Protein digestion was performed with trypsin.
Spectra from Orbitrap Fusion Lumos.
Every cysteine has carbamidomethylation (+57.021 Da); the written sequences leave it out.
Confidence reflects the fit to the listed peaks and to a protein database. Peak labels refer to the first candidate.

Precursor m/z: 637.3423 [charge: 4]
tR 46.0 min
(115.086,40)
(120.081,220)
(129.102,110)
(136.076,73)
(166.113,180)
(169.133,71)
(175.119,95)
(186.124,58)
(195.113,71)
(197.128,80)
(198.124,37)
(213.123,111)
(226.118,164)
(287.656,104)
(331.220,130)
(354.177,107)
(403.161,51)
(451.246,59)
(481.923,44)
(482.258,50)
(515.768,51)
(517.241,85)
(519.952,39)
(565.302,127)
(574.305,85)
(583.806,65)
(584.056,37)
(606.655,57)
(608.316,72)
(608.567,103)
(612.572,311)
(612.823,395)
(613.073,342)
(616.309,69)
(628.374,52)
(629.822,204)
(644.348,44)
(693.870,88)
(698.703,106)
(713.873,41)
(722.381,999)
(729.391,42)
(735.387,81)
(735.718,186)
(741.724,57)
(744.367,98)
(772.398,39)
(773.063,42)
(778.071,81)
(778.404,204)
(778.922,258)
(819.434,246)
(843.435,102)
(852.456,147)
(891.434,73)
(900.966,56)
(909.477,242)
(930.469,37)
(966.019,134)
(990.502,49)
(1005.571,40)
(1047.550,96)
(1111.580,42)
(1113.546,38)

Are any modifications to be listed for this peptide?
No modifications to list.

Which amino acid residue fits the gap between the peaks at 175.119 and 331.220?
The peaks are 156.101 apart, matching arginine (R) with residue mass 156.101.

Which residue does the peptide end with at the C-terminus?
Arginine, symbol R.

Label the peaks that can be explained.
120.081 (F immonium), 136.076 (Y immonium), 166.113 (y2(2+)), 169.133 (a2), 175.119 (y1), 186.124 (internal-GK), 197.128 (b2), 198.124 (internal-PQ-CO), 226.118 (internal-PQ), 287.656 (y4(2+)), 331.220 (y2), 354.177 (internal-PQQ), 451.246 (y7(2+)), 481.923 (y12(3+)), 482.258 (y12(3+) iso1), 515.768 (y8(2+)), 517.241 (internal-PQQY), 565.302 (y9(2+)), 574.305 (y4), 606.655 (y15(3+)), 612.572 (y20(4+)), 612.823 (y20(4+) iso1), 613.073 (y20(4+) iso2), 616.309 (b5), 629.822 (y10(2+)), 644.348 (y16(3+)), 693.870 (y11(2+)), 698.703 (y17(3+)), 713.873 (y12-NH3(2+)), 722.381 (y12(2+)), 729.391 (b6), 744.367 (internal-PQQYIN), 778.922 (y13(2+)), 843.435 (b7), 852.456 (y14(2+)), 900.966 (y15-NH3(2+)), 909.477 (y15(2+)), 966.019 (y16(2+)), 990.502 (b8), 1047.550 (y17(2+)), 1111.580 (y18(2+))

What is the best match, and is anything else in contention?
{"VPQQYINFIGKEVEVLDQDRR": "high, 99%"}